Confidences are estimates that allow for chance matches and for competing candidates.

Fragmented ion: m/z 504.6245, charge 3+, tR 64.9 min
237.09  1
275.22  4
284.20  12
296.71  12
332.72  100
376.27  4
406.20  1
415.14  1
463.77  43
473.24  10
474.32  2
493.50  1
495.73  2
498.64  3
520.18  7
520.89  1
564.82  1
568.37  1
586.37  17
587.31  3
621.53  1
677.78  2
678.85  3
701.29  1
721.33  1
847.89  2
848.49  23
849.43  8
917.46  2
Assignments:
| m/z | ion |
|---|---|
| 332.72 | b3^2 |
| 463.77 | b5^2 |
| 848.49 | y5 |
| 586.37 | y3 |
| 473.24 | y2 |
| 849.43 | y5 M+1 |
| 520.18 | b6^2 |
| 376.27 | y1 |
| 275.22 | b2^2 |
| 587.31 | y3 M+1 |
| 498.64 | parent-18^3 |
| 474.32 | y2 M+1 |
Interpretation: (tmt)-YRN(deam)FDIPK(tmt)
Certainty: 0.98
Molecular formula: C65[13C]8H112N14[15N]2O18
Backbone bonds with an ion: 5 of 7
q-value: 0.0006
Taxon: Homo sapiens
Precursor neutral mass: 1510.852 Da

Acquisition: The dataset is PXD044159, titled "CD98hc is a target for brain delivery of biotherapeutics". The analysed material came from Homo sapiens. Peptides were produced with trypsin as the protease. Acquisition: CID on Orbitrap Fusion. The fragment scans are low resolution (about ±0.5 m/z).